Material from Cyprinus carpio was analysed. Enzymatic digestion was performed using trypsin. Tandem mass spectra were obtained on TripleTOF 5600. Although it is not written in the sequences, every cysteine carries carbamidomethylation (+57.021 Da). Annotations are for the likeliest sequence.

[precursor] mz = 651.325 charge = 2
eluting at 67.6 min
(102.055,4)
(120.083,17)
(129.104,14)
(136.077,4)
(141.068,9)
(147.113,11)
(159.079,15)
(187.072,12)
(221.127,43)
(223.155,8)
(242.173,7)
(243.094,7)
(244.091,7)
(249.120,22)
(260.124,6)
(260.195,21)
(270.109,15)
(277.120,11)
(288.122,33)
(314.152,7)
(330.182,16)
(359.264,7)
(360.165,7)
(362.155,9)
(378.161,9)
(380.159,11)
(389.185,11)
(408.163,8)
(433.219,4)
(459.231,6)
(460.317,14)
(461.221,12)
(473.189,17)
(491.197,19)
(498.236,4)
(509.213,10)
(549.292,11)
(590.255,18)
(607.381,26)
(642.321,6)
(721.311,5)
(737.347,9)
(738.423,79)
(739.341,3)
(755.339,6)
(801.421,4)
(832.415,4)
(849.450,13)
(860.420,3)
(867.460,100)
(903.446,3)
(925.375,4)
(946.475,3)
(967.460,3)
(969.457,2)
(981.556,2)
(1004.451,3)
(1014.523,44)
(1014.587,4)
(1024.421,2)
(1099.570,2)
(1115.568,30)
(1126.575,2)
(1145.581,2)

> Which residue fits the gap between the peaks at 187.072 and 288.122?
The separation is 101.050, consistent with threonine (T) at residue mass 101.048.

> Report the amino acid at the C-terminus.
Lysine, i.e. K.

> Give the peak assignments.
147.11 [y1], 260.20 [y2], 359.26 [y3], 460.32 [y4], 607.38 [y5], 738.42 [y6], 867.46 [y7], 1014.52 [y8], 1115.57 [y9], 187.07 [b2], 288.12 [b3], 849.45 [y7-H2O], 549.29 [y9-H2O 2+], 270.11 [b3-H2O], 925.38 [b8-H2O], 159.08 [a2], 260.12 [a3], 642.32 [precursor-H2O 2+], 277.12 [FE internal], 102.06 [immonium E], 120.08 [immonium F]

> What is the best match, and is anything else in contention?
GETFEMFTVIK (very high, 99%)

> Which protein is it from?
Uncharacterized protein lgals4 isoform X3 (lgals4, A0A9R0BDJ3), residues 122 to 132 (not unique: other genes encoding it, 10).

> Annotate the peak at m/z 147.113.
m/z 147.113 = y1; the last residue (K), charge 1+.

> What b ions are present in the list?
b2 and b3.

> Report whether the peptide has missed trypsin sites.
None.